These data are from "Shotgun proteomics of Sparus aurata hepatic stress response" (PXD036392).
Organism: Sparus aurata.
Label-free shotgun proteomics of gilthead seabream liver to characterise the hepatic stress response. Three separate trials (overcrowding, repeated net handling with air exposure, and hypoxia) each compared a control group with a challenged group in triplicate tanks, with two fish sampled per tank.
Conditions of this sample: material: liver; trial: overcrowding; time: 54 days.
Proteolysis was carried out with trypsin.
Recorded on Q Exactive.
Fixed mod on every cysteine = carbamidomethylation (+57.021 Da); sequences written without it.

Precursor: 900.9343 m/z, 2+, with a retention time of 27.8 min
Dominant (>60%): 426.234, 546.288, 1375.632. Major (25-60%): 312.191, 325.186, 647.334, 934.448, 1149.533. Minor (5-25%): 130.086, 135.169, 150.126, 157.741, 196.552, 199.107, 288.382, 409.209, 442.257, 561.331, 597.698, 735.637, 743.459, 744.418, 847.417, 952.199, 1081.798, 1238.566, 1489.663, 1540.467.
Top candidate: TPLNEGVDPASTQGAESK [60%]; alternatively another sequence or form [40%]
Neutral mass: 1799.854 Da
Identified fragments: 130.09 [y1-NH3], 199.11 [b2], 312.19 [b3], 325.19 [PLN internal], 409.21 [b4-NH3], 426.23 [b4], 1375.63 [y14], 1489.66 [y15]